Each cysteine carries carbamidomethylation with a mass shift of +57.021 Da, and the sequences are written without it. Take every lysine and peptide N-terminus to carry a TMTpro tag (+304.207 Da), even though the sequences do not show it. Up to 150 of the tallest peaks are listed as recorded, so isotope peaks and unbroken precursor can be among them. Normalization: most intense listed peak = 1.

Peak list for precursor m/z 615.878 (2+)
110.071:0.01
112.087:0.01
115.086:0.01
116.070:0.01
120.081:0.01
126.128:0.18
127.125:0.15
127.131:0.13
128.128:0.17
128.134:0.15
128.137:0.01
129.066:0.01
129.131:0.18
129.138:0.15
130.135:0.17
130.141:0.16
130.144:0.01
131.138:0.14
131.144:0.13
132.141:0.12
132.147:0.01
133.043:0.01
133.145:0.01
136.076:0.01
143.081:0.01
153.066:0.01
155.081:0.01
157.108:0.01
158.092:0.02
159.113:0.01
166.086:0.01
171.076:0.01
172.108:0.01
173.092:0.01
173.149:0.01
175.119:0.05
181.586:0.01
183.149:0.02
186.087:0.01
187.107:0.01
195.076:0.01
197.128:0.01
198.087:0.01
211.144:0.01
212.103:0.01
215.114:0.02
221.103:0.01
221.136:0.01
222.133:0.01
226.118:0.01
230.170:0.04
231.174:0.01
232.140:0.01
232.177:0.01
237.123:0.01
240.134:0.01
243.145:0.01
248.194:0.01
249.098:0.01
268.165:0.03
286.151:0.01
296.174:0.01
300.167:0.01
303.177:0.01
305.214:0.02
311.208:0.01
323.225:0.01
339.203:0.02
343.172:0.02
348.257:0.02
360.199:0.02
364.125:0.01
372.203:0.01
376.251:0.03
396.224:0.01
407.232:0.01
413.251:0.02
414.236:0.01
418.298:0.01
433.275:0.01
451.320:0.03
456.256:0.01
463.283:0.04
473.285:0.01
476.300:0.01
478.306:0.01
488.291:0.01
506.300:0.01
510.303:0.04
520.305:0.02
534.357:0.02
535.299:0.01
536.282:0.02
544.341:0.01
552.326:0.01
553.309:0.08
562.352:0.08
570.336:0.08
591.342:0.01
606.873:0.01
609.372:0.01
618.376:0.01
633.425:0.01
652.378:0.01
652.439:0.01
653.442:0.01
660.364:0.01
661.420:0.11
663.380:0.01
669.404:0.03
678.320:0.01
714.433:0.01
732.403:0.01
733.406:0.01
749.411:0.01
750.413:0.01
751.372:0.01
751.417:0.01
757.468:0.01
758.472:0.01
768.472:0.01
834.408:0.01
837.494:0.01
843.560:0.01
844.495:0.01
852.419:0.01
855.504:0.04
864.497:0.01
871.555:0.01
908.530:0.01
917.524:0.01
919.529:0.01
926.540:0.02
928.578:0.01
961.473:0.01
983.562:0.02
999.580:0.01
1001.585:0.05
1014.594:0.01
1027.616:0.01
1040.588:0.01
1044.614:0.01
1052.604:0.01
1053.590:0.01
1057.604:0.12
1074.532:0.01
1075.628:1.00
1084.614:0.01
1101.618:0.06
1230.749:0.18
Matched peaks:
175.12 → y1
232.14 → y2
303.18 → y3
360.20 → y4
473.29 → y5
570.34 → y6
669.40 → y7
768.47 → y8
855.50 → y9
376.25 → b1
463.28 → b2
562.35 → b3
661.42 → b4
871.56 → b6
928.58 → b7
157.11 → y1-H2O
158.09 → y1-NH3
215.11 → y2-NH3
286.15 → y3-NH3
343.17 → y4-NH3
456.26 → y5-NH3
553.31 → y6-NH3
652.38 → y7-NH3
837.49 → y9-H2O
544.34 → b3-H2O
348.26 → a1
534.36 → a3
633.43 → a4
843.56 → a6
606.87 → precursor-H2O²⁺
1230.75 → precursor
186.09 → int. GAG
268.17 → int. PLG
339.20 → int. PLGA
396.22 → int. PLGAG
112.09 → imm(R-NH3)
305.21 → cleaved tag
126.13 → reporter
127.13 → reporter
127.13 → reporter
128.13 → reporter
128.13 → reporter
128.14 → reporter
129.13 → reporter
129.14 → reporter
130.14 → reporter
130.14 → reporter
130.14 → reporter
131.14 → reporter
131.14 → reporter
132.14 → reporter
132.15 → reporter
133.15 → reporter
Candidates:
  ASVVPLGAGR (near certain)
Chemical formula: C48[13C]7H96N14[15N]2O15; Calculated mass: 1229.7417 Da; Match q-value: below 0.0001; Source protein: 3-beta-hydroxysteroid-Delta(8),Delta(7)-isomerase (Ebp, P70245); Taxon: Mus musculus; Order not shown by the fragments: none

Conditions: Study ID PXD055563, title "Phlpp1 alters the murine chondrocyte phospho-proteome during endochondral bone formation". The sample comes from Mus musculus. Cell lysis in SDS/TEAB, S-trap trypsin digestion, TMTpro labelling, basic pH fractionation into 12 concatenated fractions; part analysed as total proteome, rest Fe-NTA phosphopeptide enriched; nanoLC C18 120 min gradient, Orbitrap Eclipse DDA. The sample: material: chondrocytes; extract: total protein (unenriched); fraction: 09. Digestion was done with trypsin.